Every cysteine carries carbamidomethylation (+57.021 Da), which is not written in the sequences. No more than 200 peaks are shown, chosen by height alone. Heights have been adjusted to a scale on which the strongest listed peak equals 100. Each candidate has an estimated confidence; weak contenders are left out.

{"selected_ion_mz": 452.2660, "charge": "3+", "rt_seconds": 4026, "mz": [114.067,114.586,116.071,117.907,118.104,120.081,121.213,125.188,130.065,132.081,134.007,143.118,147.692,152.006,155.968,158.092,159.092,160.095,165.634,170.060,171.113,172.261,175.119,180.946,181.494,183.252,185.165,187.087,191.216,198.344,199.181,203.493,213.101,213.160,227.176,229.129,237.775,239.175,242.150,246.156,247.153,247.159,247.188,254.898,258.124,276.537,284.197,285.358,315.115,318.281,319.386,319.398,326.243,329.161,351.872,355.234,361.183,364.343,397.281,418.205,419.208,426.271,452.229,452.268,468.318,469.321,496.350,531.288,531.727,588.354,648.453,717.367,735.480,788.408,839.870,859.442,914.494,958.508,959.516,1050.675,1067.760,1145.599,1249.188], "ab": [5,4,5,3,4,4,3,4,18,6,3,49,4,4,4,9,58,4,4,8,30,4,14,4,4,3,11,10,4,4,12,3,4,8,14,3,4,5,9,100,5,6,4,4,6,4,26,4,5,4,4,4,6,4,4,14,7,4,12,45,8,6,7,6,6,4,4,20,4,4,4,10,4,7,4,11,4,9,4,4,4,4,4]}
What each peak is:
143.118: a2
158.092: y1-NH3
159.092: immonium W
160.095: immonium W 13C
171.113: b2
175.119: y1
185.165: int. VI-CO
199.181: int. IL-CO
213.160: int. VI
227.176: int. IL
229.129: y2-NH3
242.150: int. VAA
246.156: y2
247.159: y2 13C
258.124: int. AW
284.197: b3
326.243: int. VIL
329.161: int. AAW
355.234: int. LVAA
361.183: y3
397.281: b4
418.205: y4
419.208: y4 13C
452.268: precursor+++
496.350: b5
531.288: y5
717.367: y6
788.408: y7
859.442: y8
958.508: y9
959.516: y9 13C
First choice: AVILVAAWLGDAR
Confidence: 99%
Could also be: none
Modifications: none; Matched intensity: 69%; Bonds covered: 11 of 12; From protein: Pantothenate synthetase (panC, Q8X930); Neutral mass: 1353.776 Da; Stretches of unproven order: A1-V2

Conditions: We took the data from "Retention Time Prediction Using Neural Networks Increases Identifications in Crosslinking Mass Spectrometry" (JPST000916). Source organism: Escherichia coli. Sample conditions: strain: K-12 BW25113; material: cell lysate (soluble high molecular weight proteome); treatment: crosslinked with disuccinimidyl suberate; extract: SEC fractions pooled, SCX and hSAX fractionation; fraction: SCX 18, hSAX 10. Proteolytic enzyme: trypsin. MS/MS acquired on Q Exactive.